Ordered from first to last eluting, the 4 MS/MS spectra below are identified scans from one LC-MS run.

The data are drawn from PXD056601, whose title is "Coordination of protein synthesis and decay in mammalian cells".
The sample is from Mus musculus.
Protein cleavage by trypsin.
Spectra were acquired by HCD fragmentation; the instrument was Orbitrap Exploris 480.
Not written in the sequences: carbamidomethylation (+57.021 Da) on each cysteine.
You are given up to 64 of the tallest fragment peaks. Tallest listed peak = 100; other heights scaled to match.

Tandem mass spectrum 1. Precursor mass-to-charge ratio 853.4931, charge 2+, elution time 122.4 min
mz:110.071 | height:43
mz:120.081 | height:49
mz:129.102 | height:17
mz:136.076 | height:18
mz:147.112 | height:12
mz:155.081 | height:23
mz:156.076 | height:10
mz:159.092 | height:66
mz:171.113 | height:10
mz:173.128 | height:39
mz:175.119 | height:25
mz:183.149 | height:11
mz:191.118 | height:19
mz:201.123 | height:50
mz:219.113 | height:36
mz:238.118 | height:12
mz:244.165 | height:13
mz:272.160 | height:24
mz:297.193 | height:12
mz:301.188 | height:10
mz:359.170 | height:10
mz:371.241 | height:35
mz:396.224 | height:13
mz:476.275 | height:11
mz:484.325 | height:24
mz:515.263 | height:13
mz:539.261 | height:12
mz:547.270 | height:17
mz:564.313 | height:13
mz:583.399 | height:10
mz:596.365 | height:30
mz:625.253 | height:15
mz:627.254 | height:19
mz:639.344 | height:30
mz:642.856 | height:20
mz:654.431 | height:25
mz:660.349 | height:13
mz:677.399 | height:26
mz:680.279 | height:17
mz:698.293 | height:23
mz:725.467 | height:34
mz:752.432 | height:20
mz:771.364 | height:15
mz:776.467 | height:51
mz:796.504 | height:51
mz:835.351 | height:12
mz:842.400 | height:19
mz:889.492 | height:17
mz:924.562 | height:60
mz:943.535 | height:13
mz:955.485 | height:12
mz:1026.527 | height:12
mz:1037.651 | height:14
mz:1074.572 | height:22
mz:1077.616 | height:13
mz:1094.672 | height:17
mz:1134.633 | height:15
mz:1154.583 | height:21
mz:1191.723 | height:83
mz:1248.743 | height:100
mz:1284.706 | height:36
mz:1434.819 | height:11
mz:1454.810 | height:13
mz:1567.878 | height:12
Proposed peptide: SLAWGPGLQAAAVLPVR, 0.99
Theoretical neutral mass: 1704.9675 Da
From protein: Protein O-glucosyltransferase 3 (Poglut3, G5E897)
Residues: 27-43
Taxon: Mus musculus
Precursor neutral mass: 1704.972 Da
Identified fragments:
mz:110.071 | height:43 | id:?
mz:120.081 | height:49 | id:?
mz:129.102 | height:17 | id:?
mz:136.076 | height:18 | id:?
mz:147.112 | height:12 | id:?
mz:155.081 | height:23 | id:internal GP
mz:156.076 | height:10 | id:?
mz:159.092 | height:66 | id:immonium W
mz:171.113 | height:10 | id:internal GL
mz:173.128 | height:39 | id:a2
mz:175.119 | height:25 | id:y1
mz:183.149 | height:11 | id:?
mz:191.118 | height:19 | id:?
mz:201.123 | height:50 | id:b2
mz:219.113 | height:36 | id:?
mz:238.118 | height:12 | id:?
mz:244.165 | height:13 | id:a3
mz:272.160 | height:24 | id:b3
mz:297.193 | height:12 | id:?
mz:301.188 | height:10 | id:?
mz:359.170 | height:10 | id:?
mz:371.241 | height:35 | id:y3
mz:396.224 | height:13 | id:internal PGLQ
mz:476.275 | height:11 | id:?
mz:484.325 | height:24 | id:y4
mz:515.263 | height:13 | id:b5
mz:539.261 | height:12 | id:?
mz:547.270 | height:17 | id:?
mz:564.313 | height:13 | id:?
mz:583.399 | height:10 | id:y5
mz:596.365 | height:30 | id:y12(2+)
mz:625.253 | height:15 | id:?
mz:627.254 | height:19 | id:?
mz:639.344 | height:30 | id:?
mz:642.856 | height:20 | id:?
mz:654.431 | height:25 | id:y6
mz:660.349 | height:13 | id:?
mz:677.399 | height:26 | id:?
mz:680.279 | height:17 | id:?
mz:698.293 | height:23 | id:?
mz:725.467 | height:34 | id:y7
mz:752.432 | height:20 | id:?
mz:771.364 | height:15 | id:?
mz:776.467 | height:51 | id:?
mz:796.504 | height:51 | id:y8
mz:835.351 | height:12 | id:?
mz:842.400 | height:19 | id:?
mz:889.492 | height:17 | id:?
mz:924.562 | height:60 | id:y9
mz:943.535 | height:13 | id:?
mz:955.485 | height:12 | id:?
mz:1026.527 | height:12 | id:?
mz:1037.651 | height:14 | id:y10
mz:1074.572 | height:22 | id:?
mz:1077.616 | height:13 | id:?
mz:1094.672 | height:17 | id:y11
mz:1134.633 | height:15 | id:?
mz:1154.583 | height:21 | id:?
mz:1191.723 | height:83 | id:y12
mz:1248.743 | height:100 | id:y13
mz:1284.706 | height:36 | id:?
mz:1434.819 | height:11 | id:y14
mz:1454.810 | height:13 | id:?
mz:1567.878 | height:12 | id:?
Another precursor seems to contribute: FALPSPQHILGLPIGQHIYLSTR/3 at m/z 853.48, with 219.113 [b2], 639.344 [y5], 752.432 [y6], 889.492 [y7], 1074.572 [y9], 1284.706 [y11], 1454.810 [y13]

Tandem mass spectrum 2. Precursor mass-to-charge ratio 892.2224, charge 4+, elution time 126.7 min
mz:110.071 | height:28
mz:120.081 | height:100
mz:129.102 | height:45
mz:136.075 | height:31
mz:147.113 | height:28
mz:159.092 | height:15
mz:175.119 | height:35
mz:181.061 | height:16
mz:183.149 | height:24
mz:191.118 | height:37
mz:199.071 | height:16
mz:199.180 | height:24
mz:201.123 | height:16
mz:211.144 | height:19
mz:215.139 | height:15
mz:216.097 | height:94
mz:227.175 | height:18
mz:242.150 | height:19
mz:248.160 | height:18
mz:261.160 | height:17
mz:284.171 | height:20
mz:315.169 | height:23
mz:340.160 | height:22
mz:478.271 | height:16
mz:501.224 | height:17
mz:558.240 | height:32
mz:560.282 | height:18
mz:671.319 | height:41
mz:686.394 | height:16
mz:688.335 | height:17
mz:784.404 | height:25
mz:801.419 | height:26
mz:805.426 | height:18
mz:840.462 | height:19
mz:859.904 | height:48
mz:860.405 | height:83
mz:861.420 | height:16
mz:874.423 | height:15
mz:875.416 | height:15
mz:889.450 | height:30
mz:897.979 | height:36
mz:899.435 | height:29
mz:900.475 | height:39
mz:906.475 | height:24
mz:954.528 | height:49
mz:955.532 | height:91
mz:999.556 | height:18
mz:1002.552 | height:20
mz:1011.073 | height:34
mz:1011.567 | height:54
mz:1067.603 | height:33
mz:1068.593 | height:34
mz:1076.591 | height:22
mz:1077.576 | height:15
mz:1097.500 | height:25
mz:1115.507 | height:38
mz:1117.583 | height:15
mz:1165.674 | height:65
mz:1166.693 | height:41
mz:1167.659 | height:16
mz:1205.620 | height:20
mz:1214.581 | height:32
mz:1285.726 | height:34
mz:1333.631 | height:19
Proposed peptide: AFPGGQSMILDSEVLLIDNNTGKPLPFGTLGVHK, 0.90
Theoretical neutral mass: 3564.8650 Da
From protein: DNA ligase 3 (Lig3, P97386)
Residues: 553-586
Taxon: Mus musculus
Precursor neutral mass: 3564.860 Da
Identified fragments:
mz:110.071 | height:28 | id:immonium H
mz:120.081 | height:100 | id:immonium F
mz:129.102 | height:45 | id:y1-H2O
mz:136.075 | height:31 | id:?
mz:147.113 | height:28 | id:y1
mz:159.092 | height:15 | id:?
mz:175.119 | height:35 | id:?
mz:181.061 | height:16 | id:?
mz:183.149 | height:24 | id:?
mz:191.118 | height:37 | id:a2
mz:199.071 | height:16 | id:?
mz:199.180 | height:24 | id:?
mz:201.123 | height:16 | id:?
mz:211.144 | height:19 | id:?
mz:215.139 | height:15 | id:?
mz:216.097 | height:94 | id:?
mz:227.175 | height:18 | id:?
mz:242.150 | height:19 | id:?
mz:248.160 | height:18 | id:?
mz:261.160 | height:17 | id:?
mz:284.171 | height:20 | id:y2
mz:315.169 | height:23 | id:?
mz:340.160 | height:22 | id:internal PGGQ
mz:478.271 | height:16 | id:y9(2+)
mz:501.224 | height:17 | id:?
mz:558.240 | height:32 | id:?
mz:560.282 | height:18 | id:?
mz:671.319 | height:41 | id:?
mz:686.394 | height:16 | id:?
mz:688.335 | height:17 | id:?
mz:784.404 | height:25 | id:?
mz:801.419 | height:26 | id:?
mz:805.426 | height:18 | id:?
mz:840.462 | height:19 | id:y16(2+)
mz:859.904 | height:48 | id:?
mz:860.405 | height:83 | id:?
mz:861.420 | height:16 | id:?
mz:874.423 | height:15 | id:?
mz:875.416 | height:15 | id:?
mz:889.450 | height:30 | id:?
mz:897.979 | height:36 | id:y17(2+)
mz:899.435 | height:29 | id:?
mz:900.475 | height:39 | id:?
mz:906.475 | height:24 | id:?
mz:954.528 | height:49 | id:y18(2+)
mz:955.532 | height:91 | id:y9
mz:999.556 | height:18 | id:?
mz:1002.552 | height:20 | id:y19-NH3(2+)
mz:1011.073 | height:34 | id:y19(2+)
mz:1011.567 | height:54 | id:y19(2+)+i
mz:1067.603 | height:33 | id:y20(2+)
mz:1068.593 | height:34 | id:?
mz:1076.591 | height:22 | id:?
mz:1077.576 | height:15 | id:?
mz:1097.500 | height:25 | id:?
mz:1115.507 | height:38 | id:?
mz:1117.583 | height:15 | id:?
mz:1165.674 | height:65 | id:y11
mz:1166.693 | height:41 | id:?
mz:1167.659 | height:16 | id:?
mz:1205.620 | height:20 | id:?
mz:1214.581 | height:32 | id:?
mz:1285.726 | height:34 | id:?
mz:1333.631 | height:19 | id:?

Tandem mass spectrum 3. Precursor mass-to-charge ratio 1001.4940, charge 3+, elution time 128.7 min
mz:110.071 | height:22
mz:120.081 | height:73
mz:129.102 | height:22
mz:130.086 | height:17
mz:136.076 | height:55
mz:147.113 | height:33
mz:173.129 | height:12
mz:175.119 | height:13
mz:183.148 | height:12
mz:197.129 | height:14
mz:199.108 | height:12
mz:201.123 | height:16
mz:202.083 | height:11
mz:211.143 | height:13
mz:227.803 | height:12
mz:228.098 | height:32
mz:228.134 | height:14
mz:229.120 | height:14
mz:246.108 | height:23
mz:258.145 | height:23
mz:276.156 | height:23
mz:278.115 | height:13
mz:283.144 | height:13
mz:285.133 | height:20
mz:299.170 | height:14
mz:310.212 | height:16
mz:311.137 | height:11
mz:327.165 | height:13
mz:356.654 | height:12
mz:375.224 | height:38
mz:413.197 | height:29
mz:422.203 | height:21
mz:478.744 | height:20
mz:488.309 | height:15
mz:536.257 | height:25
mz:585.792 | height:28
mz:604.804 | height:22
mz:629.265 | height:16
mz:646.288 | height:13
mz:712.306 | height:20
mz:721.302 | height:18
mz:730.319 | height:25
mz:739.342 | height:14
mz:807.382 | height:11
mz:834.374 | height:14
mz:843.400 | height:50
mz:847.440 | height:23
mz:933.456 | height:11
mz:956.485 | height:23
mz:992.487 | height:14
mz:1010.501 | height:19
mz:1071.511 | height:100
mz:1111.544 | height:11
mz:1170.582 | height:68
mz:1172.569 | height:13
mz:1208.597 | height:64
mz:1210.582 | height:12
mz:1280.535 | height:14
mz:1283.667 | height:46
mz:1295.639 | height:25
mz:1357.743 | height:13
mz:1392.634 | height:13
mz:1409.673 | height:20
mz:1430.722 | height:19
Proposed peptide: HFTNETLLDVLFYNSPTYCQAIVEK, 0.99
Theoretical neutral mass: 3001.4532 Da
From protein: SEC23-interacting protein (Sec23ip, Q6NZC7)
Residues: 526-550
Taxon: Mus musculus
Precursor neutral mass: 3001.460 Da
Identified fragments:
mz:110.071 | height:22 | id:immonium H
mz:120.081 | height:73 | id:immonium F
mz:129.102 | height:22 | id:y1-H2O
mz:130.086 | height:17 | id:y1-NH3
mz:136.076 | height:55 | id:immonium Y
mz:147.113 | height:33 | id:y1
mz:173.129 | height:12 | id:?
mz:175.119 | height:13 | id:?
mz:183.148 | height:12 | id:?
mz:197.129 | height:14 | id:?
mz:199.108 | height:12 | id:internal PT
mz:201.123 | height:16 | id:internal LD-CO
mz:202.083 | height:11 | id:internal NS
mz:211.143 | height:13 | id:?
mz:227.803 | height:12 | id:?
mz:228.098 | height:32 | id:?
mz:228.134 | height:14 | id:?
mz:229.120 | height:14 | id:internal LD
mz:246.108 | height:23 | id:?
mz:258.145 | height:23 | id:y2-H2O
mz:276.156 | height:23 | id:y2
mz:278.115 | height:13 | id:internal YN
mz:283.144 | height:13 | id:internal FY-CO
mz:285.133 | height:20 | id:b2
mz:299.170 | height:14 | id:?
mz:310.212 | height:16 | id:?
mz:311.137 | height:11 | id:internal FY
mz:327.165 | height:13 | id:?
mz:356.654 | height:12 | id:b6-H2O(2+)
mz:375.224 | height:38 | id:y3
mz:413.197 | height:29 | id:b7-H2O(2+)
mz:422.203 | height:21 | id:b7(2+)
mz:478.744 | height:20 | id:b8(2+)
mz:488.309 | height:15 | id:y4
mz:536.257 | height:25 | id:b9(2+)
mz:585.792 | height:28 | id:b10(2+)
mz:604.804 | height:22 | id:y10(2+)
mz:629.265 | height:16 | id:b5
mz:646.288 | height:13 | id:?
mz:712.306 | height:20 | id:b6-H2O
mz:721.302 | height:18 | id:internal PTYCQA
mz:730.319 | height:25 | id:b6
mz:739.342 | height:14 | id:?
mz:807.382 | height:11 | id:?
mz:834.374 | height:14 | id:?
mz:843.400 | height:50 | id:b7
mz:847.440 | height:23 | id:y7
mz:933.456 | height:11 | id:?
mz:956.485 | height:23 | id:b8
mz:992.487 | height:14 | id:y8-H2O
mz:1010.501 | height:19 | id:y8
mz:1071.511 | height:100 | id:b9
mz:1111.544 | height:11 | id:y9
mz:1170.582 | height:68 | id:b10
mz:1172.569 | height:13 | id:?
mz:1208.597 | height:64 | id:y10
mz:1210.582 | height:12 | id:?
mz:1280.535 | height:14 | id:?
mz:1283.667 | height:46 | id:b11
mz:1295.639 | height:25 | id:y11
mz:1357.743 | height:13 | id:?
mz:1392.634 | height:13 | id:y12-NH3
mz:1409.673 | height:20 | id:y12
mz:1430.722 | height:19 | id:b12

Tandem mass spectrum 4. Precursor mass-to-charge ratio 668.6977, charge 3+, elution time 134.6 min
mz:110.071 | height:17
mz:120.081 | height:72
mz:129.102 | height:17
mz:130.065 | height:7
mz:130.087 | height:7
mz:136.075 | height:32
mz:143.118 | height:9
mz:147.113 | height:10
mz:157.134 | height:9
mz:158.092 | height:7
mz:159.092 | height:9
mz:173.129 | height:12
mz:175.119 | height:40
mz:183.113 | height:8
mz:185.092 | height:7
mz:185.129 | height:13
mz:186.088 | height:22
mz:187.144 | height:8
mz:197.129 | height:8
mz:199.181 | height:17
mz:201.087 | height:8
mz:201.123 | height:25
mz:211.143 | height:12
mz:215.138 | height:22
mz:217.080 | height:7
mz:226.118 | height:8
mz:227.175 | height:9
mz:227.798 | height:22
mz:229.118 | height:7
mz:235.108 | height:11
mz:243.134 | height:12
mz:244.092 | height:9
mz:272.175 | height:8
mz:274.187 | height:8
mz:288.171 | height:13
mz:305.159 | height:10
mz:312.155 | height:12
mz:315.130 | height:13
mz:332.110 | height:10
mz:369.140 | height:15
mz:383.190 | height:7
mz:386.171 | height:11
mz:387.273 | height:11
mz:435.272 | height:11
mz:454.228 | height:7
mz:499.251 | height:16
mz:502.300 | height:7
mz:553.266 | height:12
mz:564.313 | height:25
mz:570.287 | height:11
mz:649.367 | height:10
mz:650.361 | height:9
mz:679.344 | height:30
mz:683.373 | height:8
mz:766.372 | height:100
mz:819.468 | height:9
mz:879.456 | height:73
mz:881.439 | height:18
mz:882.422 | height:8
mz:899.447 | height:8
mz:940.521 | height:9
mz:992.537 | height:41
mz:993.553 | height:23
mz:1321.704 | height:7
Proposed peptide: ANEALAIDTLLISDELFR, 0.90
Theoretical neutral mass: 2003.0575 Da
From protein: Protein pelota homolog (Pelo, Q80X73)
Residues: 302-319
Taxon: Mus musculus
Precursor neutral mass: 2003.071 Da
Identified fragments:
mz:110.071 | height:17 | id:?
mz:120.081 | height:72 | id:immonium F
mz:129.102 | height:17 | id:?
mz:130.065 | height:7 | id:?
mz:130.087 | height:7 | id:?
mz:136.075 | height:32 | id:?
mz:143.118 | height:9 | id:?
mz:147.113 | height:10 | id:?
mz:157.134 | height:9 | id:internal AL-CO
mz:158.092 | height:7 | id:a2
mz:159.092 | height:9 | id:?
mz:173.129 | height:12 | id:internal IS-CO
mz:175.119 | height:40 | id:y1
mz:183.113 | height:8 | id:internal IS-H2O
mz:185.092 | height:7 | id:?
mz:185.129 | height:13 | id:internal AL
mz:186.088 | height:22 | id:b2
mz:187.144 | height:8 | id:internal TL-CO
mz:197.129 | height:8 | id:internal TL-H2O
mz:199.181 | height:17 | id:internal LL-CO
mz:201.087 | height:8 | id:internal EA
mz:201.123 | height:25 | id:internal IS
mz:211.143 | height:12 | id:?
mz:215.138 | height:22 | id:internal TL
mz:217.080 | height:7 | id:internal DT
mz:226.118 | height:8 | id:?
mz:227.175 | height:9 | id:internal LL
mz:227.798 | height:22 | id:?
mz:229.118 | height:7 | id:internal ID
mz:235.108 | height:11 | id:?
mz:243.134 | height:12 | id:internal EL
mz:244.092 | height:9 | id:internal NE
mz:272.175 | height:8 | id:?
mz:274.187 | height:8 | id:?
mz:288.171 | height:13 | id:?
mz:305.159 | height:10 | id:y2-NH3
mz:312.155 | height:12 | id:?
mz:315.130 | height:13 | id:b3
mz:332.110 | height:10 | id:internal SDE
mz:369.140 | height:15 | id:b4-NH3
mz:383.190 | height:7 | id:?
mz:386.171 | height:11 | id:b4
mz:387.273 | height:11 | id:?
mz:435.272 | height:11 | id:y3
mz:454.228 | height:7 | id:?
mz:499.251 | height:16 | id:b5
mz:502.300 | height:7 | id:?
mz:553.266 | height:12 | id:b6-NH3
mz:564.313 | height:25 | id:y4
mz:570.287 | height:11 | id:b6
mz:649.367 | height:10 | id:?
mz:650.361 | height:9 | id:?
mz:679.344 | height:30 | id:y5
mz:683.373 | height:8 | id:b7
mz:766.372 | height:100 | id:y6
mz:819.468 | height:9 | id:?
mz:879.456 | height:73 | id:y7
mz:881.439 | height:18 | id:b9-H2O
mz:882.422 | height:8 | id:b9-NH3
mz:899.447 | height:8 | id:b9
mz:940.521 | height:9 | id:?
mz:992.537 | height:41 | id:y8
mz:993.553 | height:23 | id:?
mz:1321.704 | height:7 | id:y11